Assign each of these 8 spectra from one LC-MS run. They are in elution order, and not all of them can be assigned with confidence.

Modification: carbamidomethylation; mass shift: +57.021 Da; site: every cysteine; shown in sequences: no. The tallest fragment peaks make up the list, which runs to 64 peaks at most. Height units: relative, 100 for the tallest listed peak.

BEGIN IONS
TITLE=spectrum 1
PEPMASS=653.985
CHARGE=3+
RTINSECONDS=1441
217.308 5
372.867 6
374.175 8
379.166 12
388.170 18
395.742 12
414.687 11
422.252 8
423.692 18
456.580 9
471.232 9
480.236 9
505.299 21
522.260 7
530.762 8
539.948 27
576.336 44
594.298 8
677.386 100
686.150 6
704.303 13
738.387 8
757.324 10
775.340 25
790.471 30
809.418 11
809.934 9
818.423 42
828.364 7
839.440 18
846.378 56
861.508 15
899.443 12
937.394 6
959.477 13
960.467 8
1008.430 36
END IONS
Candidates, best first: no peptide assigned

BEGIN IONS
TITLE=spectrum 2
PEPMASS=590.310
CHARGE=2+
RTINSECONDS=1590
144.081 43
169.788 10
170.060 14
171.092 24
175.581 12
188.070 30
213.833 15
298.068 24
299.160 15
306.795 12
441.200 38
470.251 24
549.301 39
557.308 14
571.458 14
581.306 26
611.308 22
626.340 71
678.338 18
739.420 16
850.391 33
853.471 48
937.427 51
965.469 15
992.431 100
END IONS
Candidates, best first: no peptide assigned

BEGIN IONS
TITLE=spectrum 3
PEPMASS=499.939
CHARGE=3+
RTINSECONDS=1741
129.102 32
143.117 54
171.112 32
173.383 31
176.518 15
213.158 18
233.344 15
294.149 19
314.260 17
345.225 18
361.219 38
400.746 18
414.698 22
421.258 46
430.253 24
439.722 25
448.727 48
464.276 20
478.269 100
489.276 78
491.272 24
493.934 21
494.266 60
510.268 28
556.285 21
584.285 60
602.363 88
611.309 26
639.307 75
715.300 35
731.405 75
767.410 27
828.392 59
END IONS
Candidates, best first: unassigned

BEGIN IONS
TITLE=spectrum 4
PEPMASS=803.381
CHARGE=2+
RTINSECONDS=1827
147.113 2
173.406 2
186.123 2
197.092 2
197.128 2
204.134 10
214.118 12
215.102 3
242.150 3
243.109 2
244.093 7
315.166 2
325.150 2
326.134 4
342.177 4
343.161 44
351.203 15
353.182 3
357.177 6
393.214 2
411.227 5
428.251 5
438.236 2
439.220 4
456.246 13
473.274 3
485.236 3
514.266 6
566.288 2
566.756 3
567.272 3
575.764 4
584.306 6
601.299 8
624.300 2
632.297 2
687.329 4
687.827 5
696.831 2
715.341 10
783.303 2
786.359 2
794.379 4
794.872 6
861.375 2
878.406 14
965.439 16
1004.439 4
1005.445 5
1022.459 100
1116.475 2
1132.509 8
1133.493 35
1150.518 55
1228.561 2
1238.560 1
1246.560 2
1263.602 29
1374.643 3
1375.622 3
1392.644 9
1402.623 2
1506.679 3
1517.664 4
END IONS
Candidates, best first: no peptide assigned
Some peaks fit a peptide that may have been co-isolated: VNQLQGSYNSYFGK/2 at m/z 802.89, with 147.113: y1, 204.134: y2, 214.118: b2, 342.177: b3, 351.203: y3, 514.266: y4, 601.299: y5, 715.341: y6, 878.406: y7, 965.439: y8, 1022.459: y9, 1150.518: y10, 1263.602: y11

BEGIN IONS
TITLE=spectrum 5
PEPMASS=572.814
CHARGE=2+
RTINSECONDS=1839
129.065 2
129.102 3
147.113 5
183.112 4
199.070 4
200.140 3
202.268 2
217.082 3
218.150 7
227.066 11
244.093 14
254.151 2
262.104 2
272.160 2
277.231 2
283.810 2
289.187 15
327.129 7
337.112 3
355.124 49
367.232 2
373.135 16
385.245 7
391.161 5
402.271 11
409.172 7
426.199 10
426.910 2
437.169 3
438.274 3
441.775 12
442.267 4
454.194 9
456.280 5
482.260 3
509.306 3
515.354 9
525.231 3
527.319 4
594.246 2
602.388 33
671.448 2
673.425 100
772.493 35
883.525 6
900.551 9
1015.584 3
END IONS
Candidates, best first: none found

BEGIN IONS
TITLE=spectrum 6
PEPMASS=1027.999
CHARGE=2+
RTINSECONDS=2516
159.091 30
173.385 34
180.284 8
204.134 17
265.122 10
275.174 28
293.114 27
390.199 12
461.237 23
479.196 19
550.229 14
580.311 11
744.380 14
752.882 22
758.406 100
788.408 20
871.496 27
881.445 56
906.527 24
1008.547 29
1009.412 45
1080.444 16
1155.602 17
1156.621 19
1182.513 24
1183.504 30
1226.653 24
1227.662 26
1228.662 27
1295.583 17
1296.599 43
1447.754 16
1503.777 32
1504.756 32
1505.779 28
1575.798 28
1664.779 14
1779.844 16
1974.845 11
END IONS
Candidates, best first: not identified

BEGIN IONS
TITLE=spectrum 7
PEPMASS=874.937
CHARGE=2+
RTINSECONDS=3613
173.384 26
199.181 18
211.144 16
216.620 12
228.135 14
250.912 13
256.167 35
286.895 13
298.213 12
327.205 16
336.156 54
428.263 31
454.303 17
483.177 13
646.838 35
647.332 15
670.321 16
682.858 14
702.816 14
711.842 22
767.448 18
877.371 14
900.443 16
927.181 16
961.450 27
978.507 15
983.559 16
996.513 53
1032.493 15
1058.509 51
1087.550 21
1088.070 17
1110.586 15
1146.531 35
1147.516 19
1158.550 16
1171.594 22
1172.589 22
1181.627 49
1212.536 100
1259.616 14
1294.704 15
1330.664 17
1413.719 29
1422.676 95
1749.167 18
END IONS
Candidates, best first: no reliable match

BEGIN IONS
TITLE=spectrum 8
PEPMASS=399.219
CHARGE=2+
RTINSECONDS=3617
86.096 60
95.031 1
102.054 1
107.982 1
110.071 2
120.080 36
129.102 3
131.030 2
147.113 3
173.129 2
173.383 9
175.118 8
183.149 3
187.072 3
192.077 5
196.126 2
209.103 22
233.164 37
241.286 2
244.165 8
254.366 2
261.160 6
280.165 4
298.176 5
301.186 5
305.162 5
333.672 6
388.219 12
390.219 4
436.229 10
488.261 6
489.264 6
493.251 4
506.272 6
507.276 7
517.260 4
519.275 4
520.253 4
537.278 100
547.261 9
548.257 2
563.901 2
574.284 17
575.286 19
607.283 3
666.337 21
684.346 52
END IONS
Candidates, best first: unidentified
Some peaks fit a peptide that may have been co-isolated: AHPISLGESGPK/3 at m/z 398.22, with 147.113: y1, 209.103: b2, 244.165: y2, 301.186: y3, 388.219: y4, 506.272: b5, 517.260: y5, 574.284: y6

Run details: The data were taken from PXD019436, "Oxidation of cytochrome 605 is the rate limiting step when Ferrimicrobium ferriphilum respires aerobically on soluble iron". Sample organism: Ferrimicrobium acidiphilum DSM 19497. Conditions of this sample: strain: DSM 19497; material: cells. Enzyme: trypsin. Setup: Orbitrap Fusion, HCD.